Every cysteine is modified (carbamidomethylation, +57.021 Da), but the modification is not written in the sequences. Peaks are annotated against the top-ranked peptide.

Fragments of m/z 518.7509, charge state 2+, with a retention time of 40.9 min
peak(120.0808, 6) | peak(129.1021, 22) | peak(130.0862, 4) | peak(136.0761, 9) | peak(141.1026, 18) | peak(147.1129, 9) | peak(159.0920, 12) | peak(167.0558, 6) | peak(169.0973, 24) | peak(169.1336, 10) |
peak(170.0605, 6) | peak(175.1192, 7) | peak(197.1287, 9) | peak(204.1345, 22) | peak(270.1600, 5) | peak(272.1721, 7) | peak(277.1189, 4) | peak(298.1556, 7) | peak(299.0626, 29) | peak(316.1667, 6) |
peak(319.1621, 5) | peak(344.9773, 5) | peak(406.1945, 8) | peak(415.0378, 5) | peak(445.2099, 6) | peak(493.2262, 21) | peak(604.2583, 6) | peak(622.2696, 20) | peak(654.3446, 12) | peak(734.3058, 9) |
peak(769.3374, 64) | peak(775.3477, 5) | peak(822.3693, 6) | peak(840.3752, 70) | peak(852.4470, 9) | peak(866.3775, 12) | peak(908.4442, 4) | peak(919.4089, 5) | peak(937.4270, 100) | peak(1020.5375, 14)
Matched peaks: 937.4270 [y9], 840.3752 [y8], 769.3374 [y7], 169.0973 [int(PA)], 204.1345 [y2], 129.1021 [y1-H2O], 493.2262 [y5], 622.2696 [y6], 141.1026 [int(PA-CO)], 169.1336 [a2], 197.1287 [b2], 147.1129 [y1], 406.1945 [y4], 316.1667 [int(PAF)], 120.0808 [imm. F], 445.2099 [int(PAFE)], 822.3693 [y8-H2O], 604.2583 [y6-H2O], 919.4089 [y9-H2O], 319.1621 [y3], 277.1189 [int(FE)], 130.0862 [y1-NH3]
Proposed peptide: VPAFESSDGK [99%]
PTMs: none | Molecular formula: C45H69N11O17 | Error: -0.0 ppm | Intensity explained: 73% | Cleavages seen: 9 of 9 | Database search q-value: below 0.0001 | Source protein: Elongation factor 1-gamma (g.16936, A0A1B6GUQ3) | Measured neutral mass: 1035.487 Da | Order not shown by the fragments: none

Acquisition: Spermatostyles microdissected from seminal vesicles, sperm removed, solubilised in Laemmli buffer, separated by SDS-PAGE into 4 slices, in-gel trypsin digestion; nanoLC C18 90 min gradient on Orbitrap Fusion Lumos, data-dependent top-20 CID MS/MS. The sample: organism: Cuerna striata; material: spermatostyles (pooled from several males); extract: SDS-PAGE gel slice, in-gel tryptic digest; fraction: gel slice 3. Protease: trypsin. The measurements were made on Orbitrap Fusion Lumos.